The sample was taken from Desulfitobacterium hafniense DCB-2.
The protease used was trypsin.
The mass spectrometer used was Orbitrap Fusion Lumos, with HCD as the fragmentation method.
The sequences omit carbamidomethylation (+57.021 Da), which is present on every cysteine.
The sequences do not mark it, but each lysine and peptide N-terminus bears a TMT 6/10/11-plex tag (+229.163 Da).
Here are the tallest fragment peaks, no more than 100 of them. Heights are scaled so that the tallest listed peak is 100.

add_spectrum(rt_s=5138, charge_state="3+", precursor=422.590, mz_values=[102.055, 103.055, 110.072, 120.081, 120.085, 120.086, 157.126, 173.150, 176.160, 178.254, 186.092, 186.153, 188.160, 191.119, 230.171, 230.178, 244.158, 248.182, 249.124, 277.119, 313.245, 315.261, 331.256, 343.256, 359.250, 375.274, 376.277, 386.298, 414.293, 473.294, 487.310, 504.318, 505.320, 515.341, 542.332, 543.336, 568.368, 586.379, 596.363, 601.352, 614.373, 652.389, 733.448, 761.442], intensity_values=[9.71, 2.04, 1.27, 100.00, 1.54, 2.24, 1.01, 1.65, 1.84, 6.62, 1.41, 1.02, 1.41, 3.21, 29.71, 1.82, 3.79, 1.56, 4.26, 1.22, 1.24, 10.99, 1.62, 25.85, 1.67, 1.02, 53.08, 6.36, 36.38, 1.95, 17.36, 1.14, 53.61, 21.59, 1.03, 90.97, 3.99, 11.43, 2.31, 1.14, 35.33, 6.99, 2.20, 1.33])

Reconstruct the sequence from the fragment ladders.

A precursor at m/z 422.590 with charge 3+ means a neutral mass of 1264.748 Da.

y series, read from the C-terminus, starting from water plus a proton (19.018):
y1 376.277: +357.259 = K(+229.16)
y2 505.320: +129.043 = E
y3 652.389: +147.069 = F
End of the y ladder to MH+: 613.37 = residues left unassigned

Beginning at a proton (1.007), read the b ions from the N-terminus:
b1 343.256: +342.249 = L/I with the terminal +229.16
b2 414.293: +71.037 = A
b3 543.336: +129.043 = E
b4 614.373: +71.037 = A
b5 761.442: +147.069 = F
Gap between the last b ion and the whole peptide (MH+, less water): 486.30 = possibly E + K(+229.16)

Answer: the peptide is LAEAFEK, with calculated mass 1264.743 Da. Caveat: nothing in these steps tells L from I.

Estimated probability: 98%
Peak labels: immonium E at 102.055; immonium F at 120.081; whole tag at 230.171; y2-H2O^2 at 244.158; FE-CO internal at 249.124; FE internal at 277.119; a1 at 315.261; b1 at 343.256; y1-NH3 at 359.250; y1 at 376.277; a2 at 386.298; b2 at 414.293; y2-H2O at 487.310; y2 at 505.320; a3 at 515.341; b3 at 543.336; a4 at 586.379; b4-H2O at 596.363; b4 at 614.373; y3 at 652.389; a5 at 733.448; b5 at 761.442